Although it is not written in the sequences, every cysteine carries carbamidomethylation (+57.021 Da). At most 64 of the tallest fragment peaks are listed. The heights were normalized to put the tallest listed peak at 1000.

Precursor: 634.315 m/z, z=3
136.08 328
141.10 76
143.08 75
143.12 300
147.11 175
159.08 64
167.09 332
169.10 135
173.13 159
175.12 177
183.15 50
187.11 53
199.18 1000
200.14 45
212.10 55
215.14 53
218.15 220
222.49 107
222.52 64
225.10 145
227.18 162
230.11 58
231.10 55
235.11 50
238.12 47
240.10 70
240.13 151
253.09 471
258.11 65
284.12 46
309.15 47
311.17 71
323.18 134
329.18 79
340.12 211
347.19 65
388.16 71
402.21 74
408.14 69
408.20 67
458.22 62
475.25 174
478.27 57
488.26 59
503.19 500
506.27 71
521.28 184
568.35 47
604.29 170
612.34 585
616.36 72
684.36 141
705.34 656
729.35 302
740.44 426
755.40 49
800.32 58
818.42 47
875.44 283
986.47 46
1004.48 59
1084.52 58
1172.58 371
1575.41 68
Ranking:
  LIYSHDPAEGLTEQEAK (99%)
Mods: none
Calculated monoisotopic mass: 1899.9214 Da
Matched intensity: 61%
Species: Verticillium dahliae
Stretches of unproven order: Y3-D6, P7-A8
Assigned peaks: imm. Y 136.08 | internal-PA-CO 141.10 | y1+ 147.11 | internal-PA 169.10 | a2+ 199.18 | y2-H2O+ 200.14 | internal-LT 215.14 | y2+ 218.15 | internal-SH 225.10 | b2+ 227.18 | internal-EQ-CO 230.11 | internal-TE 231.10 | internal-EQ-H2O 240.10 | internal-HD 253.09 | internal-EQ 258.11 | internal-DPA 284.12 | y3-H2O+ 329.18 | internal-SHD 340.12 | y3+ 347.19 | internal-YSH 388.16 | y4-NH3+ 458.22 | y4+ 475.25 | internal-YSHD 503.19 | y5+ 604.29 | y6+ 705.34 | b6+ 729.35 | y7+ 818.42 | y8+ 875.44 | y9-H2O+ 986.47 | y9+ 1004.48 | y11+ 1172.58

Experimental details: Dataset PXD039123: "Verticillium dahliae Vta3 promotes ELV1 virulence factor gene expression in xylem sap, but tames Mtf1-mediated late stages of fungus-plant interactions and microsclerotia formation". Taxon: Verticillium dahliae JR2. Mycelium grown 5 days in potato dextrose medium; protein extraction, GFP-Trap agarose pull-down, chloroform-methanol extraction, trypsin digest with RapiGest, StageTip cleanup; nanoLC-MS/MS on Q Exactive HF (HCD), MaxQuant/Perseus label-free analysis. Sample conditions: strain: JR2; material: mycelium; medium: potato dextrose medium; time: 5 days growth; extract: GFP-Trap pull-down eluate. The peptides result from digestion with trypsin. MS instrument: Q Exactive HF. Processing: isotope clusters collapsed and converted to charge 1; other peaks left as measured.